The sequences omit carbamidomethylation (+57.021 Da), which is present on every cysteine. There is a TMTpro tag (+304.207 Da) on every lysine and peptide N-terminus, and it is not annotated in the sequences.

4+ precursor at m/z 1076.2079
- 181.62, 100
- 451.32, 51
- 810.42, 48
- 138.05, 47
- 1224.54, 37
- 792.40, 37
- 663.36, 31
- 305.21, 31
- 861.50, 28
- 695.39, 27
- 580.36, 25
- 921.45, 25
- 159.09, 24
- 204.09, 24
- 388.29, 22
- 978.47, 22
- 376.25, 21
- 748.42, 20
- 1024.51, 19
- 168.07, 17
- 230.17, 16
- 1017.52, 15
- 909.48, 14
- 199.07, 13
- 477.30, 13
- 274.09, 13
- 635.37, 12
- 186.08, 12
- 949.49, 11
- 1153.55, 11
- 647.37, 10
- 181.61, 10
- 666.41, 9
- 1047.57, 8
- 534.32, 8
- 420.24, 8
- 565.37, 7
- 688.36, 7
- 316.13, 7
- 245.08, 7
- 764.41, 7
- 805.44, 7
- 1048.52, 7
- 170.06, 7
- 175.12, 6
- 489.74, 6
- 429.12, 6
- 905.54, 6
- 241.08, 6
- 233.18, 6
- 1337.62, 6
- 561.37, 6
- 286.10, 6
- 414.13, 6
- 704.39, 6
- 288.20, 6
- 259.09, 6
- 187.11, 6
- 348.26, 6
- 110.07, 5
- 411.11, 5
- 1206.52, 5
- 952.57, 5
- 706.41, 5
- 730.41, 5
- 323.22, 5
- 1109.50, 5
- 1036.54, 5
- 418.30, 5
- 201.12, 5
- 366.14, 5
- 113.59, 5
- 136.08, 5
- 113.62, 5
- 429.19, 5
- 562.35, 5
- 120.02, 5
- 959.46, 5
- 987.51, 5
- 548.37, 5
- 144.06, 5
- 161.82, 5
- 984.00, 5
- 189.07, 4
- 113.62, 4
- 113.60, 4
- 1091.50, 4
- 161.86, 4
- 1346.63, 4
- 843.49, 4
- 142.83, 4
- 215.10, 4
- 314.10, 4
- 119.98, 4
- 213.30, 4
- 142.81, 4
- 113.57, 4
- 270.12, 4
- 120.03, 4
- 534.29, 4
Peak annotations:
451.32,y1
580.36,y2
695.39,y3
810.42,y4
909.48,y5
1024.51,y6
1153.55,y7
376.25,b1
477.30,b2
534.32,b3
663.36,b4
792.40,b5
921.45,b6
978.47,b7
1109.50,b8
1224.54,b9
1337.62,b10
949.49,b12++
562.35,y2-H2O
1091.50,b8-H2O
1206.52,b9-H2O
984.00,b13-H3PO4++
1048.52,b14-H3PO4++
348.26,a1
635.37,a4
764.41,a5
159.09,Imm-W
305.21,cleaved tag
Sequence: ATGEEEGMDIQKS(+79.97)ENEDDS(+79.97)EWEDVDDEK (prob. 99%)
Modified residues: phosphorylation on S13 and phosphorylation on S19 | Formula: C153[13C]21H270N36[15N]6O77P2S | Calculated mass: 4300.8226 Da | Precursor error: -4.7 ppm | Share of listed intensity explained: 44% | Bond coverage: 18 of 27 | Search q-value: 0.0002 | Taxon: Homo sapiens | Precursor neutral mass: 4300.802 Da | Stretches of unproven order: Q11-K12, S13-W21

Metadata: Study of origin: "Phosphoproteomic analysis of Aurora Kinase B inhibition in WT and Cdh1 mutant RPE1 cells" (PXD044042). The sample material stems from Homo sapiens. Cleaved with trypsin. Acquisition details: instrument Orbitrap Eclipse, fragmentation HCD.